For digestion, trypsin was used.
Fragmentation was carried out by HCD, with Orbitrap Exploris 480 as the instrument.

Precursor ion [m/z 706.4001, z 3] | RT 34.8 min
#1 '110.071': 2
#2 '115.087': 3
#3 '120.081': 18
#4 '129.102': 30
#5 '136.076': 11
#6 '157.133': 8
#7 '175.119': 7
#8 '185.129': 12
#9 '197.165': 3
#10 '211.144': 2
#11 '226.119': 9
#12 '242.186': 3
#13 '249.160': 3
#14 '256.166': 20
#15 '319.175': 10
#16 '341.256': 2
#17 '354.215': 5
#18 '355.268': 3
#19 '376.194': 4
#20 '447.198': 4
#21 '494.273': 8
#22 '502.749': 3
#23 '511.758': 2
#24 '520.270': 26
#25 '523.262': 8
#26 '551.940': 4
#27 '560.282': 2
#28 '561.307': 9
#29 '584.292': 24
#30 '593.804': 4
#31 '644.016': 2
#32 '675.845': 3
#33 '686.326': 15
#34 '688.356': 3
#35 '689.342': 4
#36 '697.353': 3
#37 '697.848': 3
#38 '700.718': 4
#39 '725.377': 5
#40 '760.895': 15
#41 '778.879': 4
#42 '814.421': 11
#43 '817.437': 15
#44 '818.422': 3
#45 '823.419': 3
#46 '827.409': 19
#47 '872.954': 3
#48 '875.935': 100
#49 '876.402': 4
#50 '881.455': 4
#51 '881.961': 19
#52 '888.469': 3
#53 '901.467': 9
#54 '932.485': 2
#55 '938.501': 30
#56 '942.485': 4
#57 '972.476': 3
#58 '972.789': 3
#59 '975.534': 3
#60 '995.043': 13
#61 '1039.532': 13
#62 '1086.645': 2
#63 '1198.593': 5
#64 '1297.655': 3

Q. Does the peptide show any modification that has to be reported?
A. None to report.

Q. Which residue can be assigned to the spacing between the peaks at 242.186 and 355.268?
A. The distance between the peaks is 113.082, which fits the residue mass of leucine or isoleucine (L/I), 113.084.

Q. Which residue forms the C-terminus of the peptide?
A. Arginine (R).

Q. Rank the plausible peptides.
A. KLIELAVNDVTLRFADGSR - secure, 99%

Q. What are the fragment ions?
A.
m/z 120.081: imm. F
m/z 175.119: y1
m/z 242.186: b2
m/z 319.175: y3
m/z 355.268: b3
m/z 561.307: y10^2
m/z 675.845: y12^2
m/z 700.718: parent-NH3^3
m/z 725.377: y13^2
m/z 760.895: y14^2
m/z 817.437: y15^2
m/z 872.954: y16-H2O^2
m/z 881.961: y16^2
m/z 938.501: y17^2
m/z 995.043: y18^2
Likely also present: ALALPPGMAVCTLSQKAYER (3+), giving b2 185.129, b3 256.166, y7 881.455, y10 1198.593, y11 1297.655